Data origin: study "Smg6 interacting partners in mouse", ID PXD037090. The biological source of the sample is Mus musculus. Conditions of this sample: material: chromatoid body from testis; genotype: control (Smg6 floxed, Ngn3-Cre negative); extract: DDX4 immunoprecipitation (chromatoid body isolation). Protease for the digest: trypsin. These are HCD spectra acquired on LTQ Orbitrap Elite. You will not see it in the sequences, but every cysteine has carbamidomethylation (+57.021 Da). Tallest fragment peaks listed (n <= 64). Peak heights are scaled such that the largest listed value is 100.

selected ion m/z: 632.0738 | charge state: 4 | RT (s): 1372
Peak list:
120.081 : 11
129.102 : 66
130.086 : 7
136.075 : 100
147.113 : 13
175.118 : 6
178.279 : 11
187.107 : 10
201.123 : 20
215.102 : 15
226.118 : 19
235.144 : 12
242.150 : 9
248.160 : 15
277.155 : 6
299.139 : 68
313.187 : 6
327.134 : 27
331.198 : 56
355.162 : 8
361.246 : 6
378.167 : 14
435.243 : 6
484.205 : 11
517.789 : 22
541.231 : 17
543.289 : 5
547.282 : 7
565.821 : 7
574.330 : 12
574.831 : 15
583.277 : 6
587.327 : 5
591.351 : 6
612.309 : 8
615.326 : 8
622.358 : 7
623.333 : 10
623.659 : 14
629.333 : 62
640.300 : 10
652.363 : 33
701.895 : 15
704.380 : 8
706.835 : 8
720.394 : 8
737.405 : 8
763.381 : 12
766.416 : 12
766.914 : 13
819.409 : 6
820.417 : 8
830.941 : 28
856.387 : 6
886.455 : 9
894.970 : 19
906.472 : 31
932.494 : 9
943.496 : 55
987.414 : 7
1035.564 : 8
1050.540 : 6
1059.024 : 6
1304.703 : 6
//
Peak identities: 147.113 (y1 +K), 248.160 (y2 +T), 361.246 (y3 +I), 652.363 (y10++), 435.243 (y10+++), 701.895 (y11++ +V), 766.416 (y12++ +E), 830.941 (y13++ +E), 894.970 (y14++ +Q), 943.496 (y15++ +P), 629.333 (y15+++), 1050.540 (y17++ +DV), 327.134 (b2 +YY), 541.231 (b4 +VD), 640.300 (b5 +V), 129.102 (y1-H2O), 130.086 (y1-NH3), 299.139 (a2), 187.107 (internal VD-CO), 215.102 (internal VD), 226.118 (internal PQ), 355.162 (internal PQE), 378.167 (internal YVD), 484.205 (internal PQEE), 583.277 (internal PQEEV), 120.081 (imm(F)), 136.075 (imm(Y)), 766.914 (y12++ isotope)
Shortlist:
1. YYVDVPQEEVPFRYHELITK 0.99
Molecular formula: C119H173N27O34 | Theoretical neutral mass: 2524.2638 Da | Explained intensity: 63% | Bond coverage: 12 of 19 | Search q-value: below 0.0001 | Species: Mus musculus | Order taken from the database: P11-L17
Probably mixed in: DIKWEFIPSK, 2+, precursor 631.84. Ions: 331.198 (y3), 591.351 (y5), 720.394 (y6), 819.409 (b6), 906.472 (y7), 932.494 (b7)